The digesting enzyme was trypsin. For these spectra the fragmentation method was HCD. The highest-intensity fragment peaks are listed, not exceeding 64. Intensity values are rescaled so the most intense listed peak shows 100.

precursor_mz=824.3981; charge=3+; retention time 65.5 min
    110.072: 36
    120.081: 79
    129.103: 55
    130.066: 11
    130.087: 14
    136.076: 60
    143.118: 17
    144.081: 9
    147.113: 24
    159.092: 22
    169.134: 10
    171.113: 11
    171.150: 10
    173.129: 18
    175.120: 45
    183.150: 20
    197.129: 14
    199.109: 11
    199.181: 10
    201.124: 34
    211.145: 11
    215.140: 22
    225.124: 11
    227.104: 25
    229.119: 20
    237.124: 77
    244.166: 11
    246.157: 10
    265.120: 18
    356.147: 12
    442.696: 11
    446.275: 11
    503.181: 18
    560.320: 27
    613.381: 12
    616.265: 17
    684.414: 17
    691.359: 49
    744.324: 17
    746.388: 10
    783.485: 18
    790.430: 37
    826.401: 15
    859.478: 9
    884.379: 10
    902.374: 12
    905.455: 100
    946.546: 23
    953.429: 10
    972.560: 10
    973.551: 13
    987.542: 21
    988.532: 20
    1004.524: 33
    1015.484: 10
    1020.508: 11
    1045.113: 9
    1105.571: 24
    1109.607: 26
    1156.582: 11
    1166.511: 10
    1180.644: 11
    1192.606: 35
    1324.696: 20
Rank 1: TYPEEM(ox)IQTGISTVDVMNSIAR
How sure: 99%
Molecular formula: C104H171N27O38S2 | Precursor error: +0.2 ppm | Share of listed intensity explained: 42% | Measured neutral mass: 2470.172 Da | Residues whose order the peaks leave open: T1-Y2, P3-G10, S19-I20
Peaks accounted for:
  136.076 imm. Y
  175.120 y1
  237.124 a2
  246.157 y2
  265.120 b2
  356.147 int(PEE)
  446.275 y4
  503.181 int(PEEM(ox))
  560.320 y5
  616.265 int(PEEM(ox)I)
  691.359 y6
  744.324 int(PEEM(ox)IQ)
  790.430 y7
  905.455 y8
  1004.524 y9
  1105.571 y10
  1166.511 b10
  1192.606 y11